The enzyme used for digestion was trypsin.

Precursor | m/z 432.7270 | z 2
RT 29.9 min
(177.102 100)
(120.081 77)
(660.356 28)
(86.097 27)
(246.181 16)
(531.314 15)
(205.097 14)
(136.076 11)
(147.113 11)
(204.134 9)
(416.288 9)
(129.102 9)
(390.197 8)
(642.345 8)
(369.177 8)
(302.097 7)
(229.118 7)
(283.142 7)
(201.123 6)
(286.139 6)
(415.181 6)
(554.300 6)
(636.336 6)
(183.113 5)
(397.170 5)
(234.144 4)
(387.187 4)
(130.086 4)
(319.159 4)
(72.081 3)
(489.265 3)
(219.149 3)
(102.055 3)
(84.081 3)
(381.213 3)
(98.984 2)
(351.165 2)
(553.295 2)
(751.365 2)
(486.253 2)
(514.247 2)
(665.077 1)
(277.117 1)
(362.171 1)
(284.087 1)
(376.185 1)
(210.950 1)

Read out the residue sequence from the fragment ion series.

Precursor m/z 432.7270, charge 2+, neutral mass 863.439 Da.

y series, read from the C-terminus, starting from water plus a proton (19.018):
y1 147.113: +128.095 = K
y2 204.134: +57.021 = G
y3 319.159: +115.025 = D
y4 390.197: +71.038 = A
y5 489.265: +99.068 = V
y6 636.336: +147.071 = F
y7 751.365: +115.029 = D
From the final y ion to the whole peptide (MH+): 113.08 = L/I

b-ion series, N-terminus onward, starting at 1.007 (a proton):
b2 229.118: +228.111 = maybe D + L/I, or E + V, or M + P; order not shown
b3 376.185: +147.067 = F

The match is LDFVADGK (calculated mass 863.439 Da). The mass differences alone cannot distinguish L from I.

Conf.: 99%
Fragment assignments: immonium F at 120.081 | immonium L/I at 86.097 | y1 at 147.113 | y2 at 204.134 | y1-H2O at 129.102 | y4 at 390.197 | b2 at 229.118 | a2 at 201.123 | internal VAD at 286.139 | y6 at 636.336 | y1-NH3 at 130.086 | y3 at 319.159 | immonium V at 72.081 | y5 at 489.265 | immonium K-NH3 at 84.081 | y7 at 751.365 | internal DFV at 362.171 | b3 at 376.185